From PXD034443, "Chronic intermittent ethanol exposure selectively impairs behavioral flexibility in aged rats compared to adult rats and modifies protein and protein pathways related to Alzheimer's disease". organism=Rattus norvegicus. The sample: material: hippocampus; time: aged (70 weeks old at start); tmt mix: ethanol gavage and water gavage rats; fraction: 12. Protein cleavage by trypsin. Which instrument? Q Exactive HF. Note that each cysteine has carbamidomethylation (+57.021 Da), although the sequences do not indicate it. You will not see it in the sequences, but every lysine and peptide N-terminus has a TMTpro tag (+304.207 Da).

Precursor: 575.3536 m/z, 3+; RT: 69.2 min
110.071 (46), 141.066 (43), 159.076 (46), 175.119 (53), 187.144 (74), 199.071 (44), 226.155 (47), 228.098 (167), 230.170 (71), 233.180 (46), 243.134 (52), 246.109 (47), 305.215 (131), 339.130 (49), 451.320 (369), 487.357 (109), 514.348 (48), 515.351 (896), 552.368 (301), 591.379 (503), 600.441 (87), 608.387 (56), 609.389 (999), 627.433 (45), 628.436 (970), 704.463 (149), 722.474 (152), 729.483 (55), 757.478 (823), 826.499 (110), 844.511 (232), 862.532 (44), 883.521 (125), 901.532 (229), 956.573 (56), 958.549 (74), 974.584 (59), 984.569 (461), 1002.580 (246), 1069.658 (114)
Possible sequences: {"PLLESGTLGTK": "confident, 99%"}
Mods: only the fixed ones | Formula: C65[13C]14H136N14[15N]4O23 | Calculated mass: 1723.0377 Da | Error: +0.7 ppm | Explained intensity: 90% | Bonds covered: 9 of 10 | Observed mass: 1723.039 Da | Order not fixed by the main ion series: P1-L2
Fragment ions: 141.066 [internal-GT-H2O] | 159.076 [internal-GT] | 228.098 [internal-SGT-H2O] | 243.134 [internal-LE] | 246.109 [internal-SGT] | 305.215 [whole tag] | 451.320 [y1] | 487.357 [a2] | 515.351 [b2] | 552.368 [y2] | 591.379 [y3-H2O] | 600.441 [a3] | 609.389 [y3] | 628.436 [b3] | 704.463 [y4-H2O] | 722.474 [y4] | 729.483 [a4] | 757.478 [b4] | 826.499 [b5-H2O] | 844.511 [b5] | 862.532 [y6-H2O] | 883.521 [b6-H2O] | 901.532 [b6] | 974.584 [a7] | 984.569 [b7-H2O] | 1002.580 [b7]